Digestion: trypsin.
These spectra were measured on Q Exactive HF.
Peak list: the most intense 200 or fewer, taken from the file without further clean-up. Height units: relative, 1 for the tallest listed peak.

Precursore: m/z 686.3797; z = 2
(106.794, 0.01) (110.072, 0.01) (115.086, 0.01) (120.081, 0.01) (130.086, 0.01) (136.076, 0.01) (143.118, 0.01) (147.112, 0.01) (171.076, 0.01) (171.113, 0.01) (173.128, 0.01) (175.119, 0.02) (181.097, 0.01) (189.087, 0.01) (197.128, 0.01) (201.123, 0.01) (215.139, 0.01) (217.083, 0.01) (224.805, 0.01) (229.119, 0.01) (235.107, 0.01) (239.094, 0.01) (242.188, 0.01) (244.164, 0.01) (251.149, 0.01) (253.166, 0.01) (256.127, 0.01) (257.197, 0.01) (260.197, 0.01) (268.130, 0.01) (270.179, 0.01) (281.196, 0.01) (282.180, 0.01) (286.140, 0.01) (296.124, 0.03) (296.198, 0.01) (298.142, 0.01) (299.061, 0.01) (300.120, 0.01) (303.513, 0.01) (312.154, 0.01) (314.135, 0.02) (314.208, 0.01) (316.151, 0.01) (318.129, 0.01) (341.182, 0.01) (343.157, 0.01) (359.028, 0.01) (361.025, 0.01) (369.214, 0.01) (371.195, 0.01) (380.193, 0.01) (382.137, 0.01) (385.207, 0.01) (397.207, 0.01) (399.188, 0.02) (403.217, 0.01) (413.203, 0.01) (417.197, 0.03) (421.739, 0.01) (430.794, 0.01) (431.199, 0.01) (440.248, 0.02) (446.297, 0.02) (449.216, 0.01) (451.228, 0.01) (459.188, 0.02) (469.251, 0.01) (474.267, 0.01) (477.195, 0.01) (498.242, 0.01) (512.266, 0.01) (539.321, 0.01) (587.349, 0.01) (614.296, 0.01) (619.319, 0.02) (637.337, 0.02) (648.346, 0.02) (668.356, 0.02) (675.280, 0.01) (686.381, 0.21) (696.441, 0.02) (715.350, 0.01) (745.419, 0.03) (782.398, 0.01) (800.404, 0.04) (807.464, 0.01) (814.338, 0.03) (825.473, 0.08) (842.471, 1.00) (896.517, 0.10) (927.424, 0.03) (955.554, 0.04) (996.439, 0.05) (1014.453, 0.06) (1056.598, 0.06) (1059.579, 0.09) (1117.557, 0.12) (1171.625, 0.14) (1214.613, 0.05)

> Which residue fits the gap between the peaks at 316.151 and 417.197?
The match is threonine (T): gap 101.046, residue mass 101.048.

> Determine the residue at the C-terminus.
Residue: arginine (R).

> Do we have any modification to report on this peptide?
No, none to report.

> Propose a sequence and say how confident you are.
VTDTLPSALAVER
Assignment confidence: high

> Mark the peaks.
y1 +R = 175.119, y4 +AVE = 474.267, y5 +L = 587.349, y7 +SA = 745.419, y8 +P = 842.471, y8 2+ = 421.739, y9 +L = 955.554, y10 +T = 1056.598, y11 +D = 1171.625, b2 +VT = 201.123, b3 +D = 316.151, b4 +T = 417.197, b3-H2O = 298.142, b4-H2O = 399.188, b5-H2O = 512.266, a2 = 173.128, p 2+ = 686.381, internal-AV-CO = 143.118, internal-AV = 171.113, internal-TD-CO = 189.087, internal-TL-H2O = 197.128, internal-TL = 215.139, internal-TD = 217.083, internal-VE = 229.119, internal-PSA = 256.127, internal-TDT-H2O = 300.120, internal-TDT = 318.129, internal-LPSA = 369.214, internal-PSALA = 440.248, internal-PSALAV = 539.321

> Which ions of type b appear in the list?
b2, b3 and b4.

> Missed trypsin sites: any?
No missed sites.

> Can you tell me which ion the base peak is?
The ion y8 gives the peak at m/z 842.471; it corresponds to the last 8 residues (PSALAVER), charge 1+.

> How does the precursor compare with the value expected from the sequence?
Calculated m/z 686.3775 implies an error of +3.1 ppm.